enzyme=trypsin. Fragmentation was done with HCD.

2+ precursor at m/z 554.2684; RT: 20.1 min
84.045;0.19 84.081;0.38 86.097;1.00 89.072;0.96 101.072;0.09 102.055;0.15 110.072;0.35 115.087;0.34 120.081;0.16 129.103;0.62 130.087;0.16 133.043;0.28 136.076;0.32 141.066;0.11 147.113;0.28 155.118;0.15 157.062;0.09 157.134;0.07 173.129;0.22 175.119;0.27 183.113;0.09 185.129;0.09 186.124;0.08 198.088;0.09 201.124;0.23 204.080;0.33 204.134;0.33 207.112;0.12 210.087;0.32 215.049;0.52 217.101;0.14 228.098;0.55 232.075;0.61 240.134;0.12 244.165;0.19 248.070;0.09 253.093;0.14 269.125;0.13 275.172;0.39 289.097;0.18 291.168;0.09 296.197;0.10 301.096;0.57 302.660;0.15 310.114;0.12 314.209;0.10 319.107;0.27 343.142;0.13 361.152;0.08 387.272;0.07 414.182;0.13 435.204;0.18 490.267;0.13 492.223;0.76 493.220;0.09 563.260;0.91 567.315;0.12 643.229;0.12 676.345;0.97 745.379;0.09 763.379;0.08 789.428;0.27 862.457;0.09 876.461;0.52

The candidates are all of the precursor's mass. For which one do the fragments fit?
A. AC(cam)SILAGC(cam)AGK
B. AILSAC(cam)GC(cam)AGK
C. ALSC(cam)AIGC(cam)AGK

Final answer: A, AC(cam)SILAGC(cam)AGK. Matched b and y ion counts: 11 for A, 6 for B and 7 for C.

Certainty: confident, 99%
Explained peaks:
84.081  immonium K-NH3
86.097  immonium L/I
129.103  y1-H2O+
130.087  y1-NH3+
133.043  immonium C(cam)
147.113  y1+
157.134  internal-LA-CO
173.129  internal-SI-CO
183.113  internal-SI-H2O
185.129  internal-LA
186.124  y2-H2O+
201.124  internal-SI
204.080  a2+
204.134  y2+
232.075  b2+
248.070  internal-C(cam)S
275.172  y3+
289.097  internal-AGC(cam)
296.197  internal-SIL-H2O
301.096  b3-H2O+
314.209  internal-SIL
319.107  b3+
343.142  internal-C(cam)SI-H2O
361.152  internal-C(cam)SI
414.182  b4-H2O+
435.204  y4+
492.223  y5+
563.260  y6+
676.345  y7+
789.428  y8+
876.461  y9+